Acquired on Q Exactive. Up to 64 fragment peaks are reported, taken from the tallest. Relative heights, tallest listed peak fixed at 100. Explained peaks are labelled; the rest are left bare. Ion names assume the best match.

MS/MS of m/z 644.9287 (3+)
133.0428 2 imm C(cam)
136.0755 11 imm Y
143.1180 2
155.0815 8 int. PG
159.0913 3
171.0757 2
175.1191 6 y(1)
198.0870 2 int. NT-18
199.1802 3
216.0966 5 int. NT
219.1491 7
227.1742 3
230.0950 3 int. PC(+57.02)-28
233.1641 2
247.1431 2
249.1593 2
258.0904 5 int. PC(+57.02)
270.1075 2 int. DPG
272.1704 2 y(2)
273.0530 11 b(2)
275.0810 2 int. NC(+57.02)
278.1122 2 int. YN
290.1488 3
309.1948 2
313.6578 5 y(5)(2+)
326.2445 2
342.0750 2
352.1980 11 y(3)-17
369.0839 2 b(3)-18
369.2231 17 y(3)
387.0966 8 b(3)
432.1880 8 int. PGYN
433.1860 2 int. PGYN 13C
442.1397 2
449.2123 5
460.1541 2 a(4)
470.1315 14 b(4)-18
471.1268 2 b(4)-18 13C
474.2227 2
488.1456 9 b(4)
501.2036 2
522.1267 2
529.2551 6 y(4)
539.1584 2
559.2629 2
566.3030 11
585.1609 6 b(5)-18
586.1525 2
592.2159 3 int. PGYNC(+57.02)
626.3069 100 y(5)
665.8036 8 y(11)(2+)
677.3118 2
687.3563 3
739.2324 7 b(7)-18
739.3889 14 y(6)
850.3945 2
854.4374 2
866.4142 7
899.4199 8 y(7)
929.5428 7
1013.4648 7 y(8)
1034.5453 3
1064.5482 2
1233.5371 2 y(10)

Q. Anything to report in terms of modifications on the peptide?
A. Yes, namely ammonia loss on the N-terminus, carbamidomethylation on C1, carbamidomethylation on C10 and carbamidomethylation on C13.

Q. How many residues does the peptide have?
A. 16 residues long.

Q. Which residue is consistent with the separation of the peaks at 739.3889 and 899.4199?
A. Gap of 160.0310 observed, consistent with residue mass 160.0306 for cysteine (C) with carbamidomethylation.

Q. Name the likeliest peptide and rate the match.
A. (-17.03)-C(+57.02)ENTDPGYNC(+57.02)LPC(+57.02)PPR (prob. 0.99)

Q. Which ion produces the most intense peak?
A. The m/z 626.3069 peak is y(5), meaning the last 5 residues (PCPPR), charge 1+.

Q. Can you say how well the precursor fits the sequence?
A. Theoretical m/z 644.9273; mass error +2.2 ppm.